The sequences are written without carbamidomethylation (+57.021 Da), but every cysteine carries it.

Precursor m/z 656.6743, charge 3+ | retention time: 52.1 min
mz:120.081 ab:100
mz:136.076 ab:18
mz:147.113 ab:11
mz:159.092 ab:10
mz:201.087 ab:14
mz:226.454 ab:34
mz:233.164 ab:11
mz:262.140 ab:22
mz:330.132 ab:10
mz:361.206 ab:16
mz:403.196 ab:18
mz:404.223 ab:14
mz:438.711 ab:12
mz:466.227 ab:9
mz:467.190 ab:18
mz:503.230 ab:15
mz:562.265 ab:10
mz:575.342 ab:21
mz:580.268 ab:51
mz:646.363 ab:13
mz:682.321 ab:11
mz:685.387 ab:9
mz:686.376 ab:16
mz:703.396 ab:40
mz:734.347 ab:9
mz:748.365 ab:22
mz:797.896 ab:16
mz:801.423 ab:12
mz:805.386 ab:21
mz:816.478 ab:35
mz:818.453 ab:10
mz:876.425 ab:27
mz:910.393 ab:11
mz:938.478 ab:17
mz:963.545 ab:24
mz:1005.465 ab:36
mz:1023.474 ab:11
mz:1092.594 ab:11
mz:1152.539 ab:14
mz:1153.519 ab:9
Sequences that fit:
#1 EEHALPGAAEFLQTLVDK, near certain, 99%
Mods: none; Monoisotopic mass: 1967.0000 Da; Backbone bonds with an ion: 12 of 17; Stretches of unproven order: E1-A4, P6-G7, T14-L15
Ions assigned:
  120.081 Imm-F
  147.113 y1+
  201.087 internal AE
  262.140 y2+
  361.206 y3+
  403.196 b8++
  438.711 b9++
  467.190 b4+
  503.230 b10++
  562.265 b5-H2O+
  575.342 y5+
  580.268 b5+
  685.387 y6-H2O+
  686.376 y6-NH3+
  703.396 y6+
  734.347 b7+
  805.386 b8+
  816.478 y7+
  876.425 b9+
  963.545 y8+
  1005.465 b10+
  1092.594 y9+
  1152.539 b11+

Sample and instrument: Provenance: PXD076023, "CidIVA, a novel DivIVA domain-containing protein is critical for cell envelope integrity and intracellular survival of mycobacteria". Sample conditions: organism: Mycobacterium smegmatis; material: cell lysate immunoprecipitate; treatment: anti-FLAG pull-down; time: 12 h growth. The enzyme used for digestion was trypsin. Spectra from orbitrap, fragmentation method HCD.